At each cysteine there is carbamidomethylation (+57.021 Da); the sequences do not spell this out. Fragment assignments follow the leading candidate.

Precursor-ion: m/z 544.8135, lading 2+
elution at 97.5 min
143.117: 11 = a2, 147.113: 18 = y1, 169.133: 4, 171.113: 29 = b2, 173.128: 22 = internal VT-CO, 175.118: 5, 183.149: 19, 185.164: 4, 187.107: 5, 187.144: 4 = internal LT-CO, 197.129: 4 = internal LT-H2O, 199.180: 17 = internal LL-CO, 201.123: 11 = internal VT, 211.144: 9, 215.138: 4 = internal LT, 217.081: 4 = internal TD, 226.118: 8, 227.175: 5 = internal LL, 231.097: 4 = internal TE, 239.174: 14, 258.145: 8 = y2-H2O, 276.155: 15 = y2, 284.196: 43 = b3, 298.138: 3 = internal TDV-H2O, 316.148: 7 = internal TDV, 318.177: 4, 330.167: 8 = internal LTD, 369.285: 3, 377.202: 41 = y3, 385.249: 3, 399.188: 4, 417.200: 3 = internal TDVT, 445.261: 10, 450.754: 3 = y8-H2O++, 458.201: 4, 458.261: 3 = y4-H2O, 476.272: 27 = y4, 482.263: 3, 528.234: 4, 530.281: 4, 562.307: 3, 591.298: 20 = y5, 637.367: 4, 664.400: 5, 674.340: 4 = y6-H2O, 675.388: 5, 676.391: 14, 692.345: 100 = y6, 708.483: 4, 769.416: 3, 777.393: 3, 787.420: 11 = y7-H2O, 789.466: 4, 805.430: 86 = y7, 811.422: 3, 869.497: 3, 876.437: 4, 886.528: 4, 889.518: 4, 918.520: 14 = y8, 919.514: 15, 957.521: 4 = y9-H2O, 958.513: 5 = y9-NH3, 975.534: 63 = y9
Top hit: LGLLTDVTEK
Confidence: 0.99
Not ruled out: none found
Chemical formula: C48H85N11O17
Error: -0.0 ppm
Backbone bonds with an ion: 9 of 9
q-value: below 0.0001
Source protein: HTH cro/C1-type domain-containing protein (Bd1885, Q6MLW8)
Residues: 141-150
Species: Bdellovibrio bacteriovorus
Stretches of unproven order: none

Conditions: Recorded for this sample: organism: Bdellovibrio bacteriovorus; material: cells; extract: whole cell extract; method: Q Exactive, HCD, 120 min gradient. The proteins underwent trypsin digestion. Fragmentation = HCD.